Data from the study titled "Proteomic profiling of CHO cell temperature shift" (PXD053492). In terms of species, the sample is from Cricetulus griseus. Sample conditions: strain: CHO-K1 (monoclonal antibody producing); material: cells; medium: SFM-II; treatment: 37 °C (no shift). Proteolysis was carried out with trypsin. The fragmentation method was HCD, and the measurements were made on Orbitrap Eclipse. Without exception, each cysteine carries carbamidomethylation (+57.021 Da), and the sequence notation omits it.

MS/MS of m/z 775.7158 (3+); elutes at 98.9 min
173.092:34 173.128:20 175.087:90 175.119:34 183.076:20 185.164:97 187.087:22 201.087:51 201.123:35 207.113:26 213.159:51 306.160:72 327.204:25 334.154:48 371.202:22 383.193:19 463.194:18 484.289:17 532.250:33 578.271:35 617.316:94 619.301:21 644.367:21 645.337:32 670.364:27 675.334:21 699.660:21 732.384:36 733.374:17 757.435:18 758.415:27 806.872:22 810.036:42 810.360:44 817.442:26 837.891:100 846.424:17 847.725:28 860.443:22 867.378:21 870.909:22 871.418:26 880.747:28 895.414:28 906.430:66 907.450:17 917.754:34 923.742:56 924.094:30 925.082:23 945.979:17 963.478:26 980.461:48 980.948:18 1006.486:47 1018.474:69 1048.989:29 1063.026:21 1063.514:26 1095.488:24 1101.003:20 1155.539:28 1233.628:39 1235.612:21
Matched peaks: {"y5": 619.301, "y6 +L": 732.384, "y7 +Q": 860.443, "y13++": 806.872, "y14++ +Q": 870.909, "y15++ +A": 906.430, "y17++ +SL": 1006.486, "y18++ +L": 1063.026, "b2 +EA": 201.087, "b2-H2O": 183.076, "b4-H2O": 383.193, "a2": 173.092, "y14++ isotope": 871.418}
Putative peptide: EALSLAQMQEQTLQLEQQSK with a sodium ion in place of a proton (+21.982 Da) (unlocalised) 40%
Neutral mass: 2324.126 Da